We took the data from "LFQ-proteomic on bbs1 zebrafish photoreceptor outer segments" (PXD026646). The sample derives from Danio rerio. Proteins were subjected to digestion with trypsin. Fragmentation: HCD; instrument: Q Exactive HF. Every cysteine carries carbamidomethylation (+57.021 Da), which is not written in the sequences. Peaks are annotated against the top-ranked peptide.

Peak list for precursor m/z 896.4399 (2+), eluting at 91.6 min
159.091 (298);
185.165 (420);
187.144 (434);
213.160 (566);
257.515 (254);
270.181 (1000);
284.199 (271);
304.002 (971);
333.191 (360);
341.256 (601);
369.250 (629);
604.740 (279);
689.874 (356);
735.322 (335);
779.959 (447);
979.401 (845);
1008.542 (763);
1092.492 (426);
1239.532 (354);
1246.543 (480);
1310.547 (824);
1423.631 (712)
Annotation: 159.091 [imm. W] | 185.165 [a2] | 213.160 [b2] | 270.181 [b3] | 284.199 [internal VLA] | 333.191 [y2] | 341.256 [a4] | 369.250 [b4] | 735.322 [y6] | 979.401 [y8] | 1092.492 [y9] | 1239.532 [y10] | 1310.547 [y11] | 1423.631 [y12]
Best candidate: VLGVLAM[+15.9949]IDEGETDWK 90%
PTMs: oxidation on M7; Chemical formula: C79H126N18O27S; Monoisotopic mass: 1790.8761 Da; Precursor error: -6.0 ppm; Cleavages seen: 9 of 15; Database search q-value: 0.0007; Protein match: inorganic diphosphatase (ppa1b, Q568N9); Location: 141-156; Taxon: Danio rerio; Observed mass: 1790.865 Da; Residues whose order the peaks leave open: V1-L2, D9-E10, G11-D14, W15-K16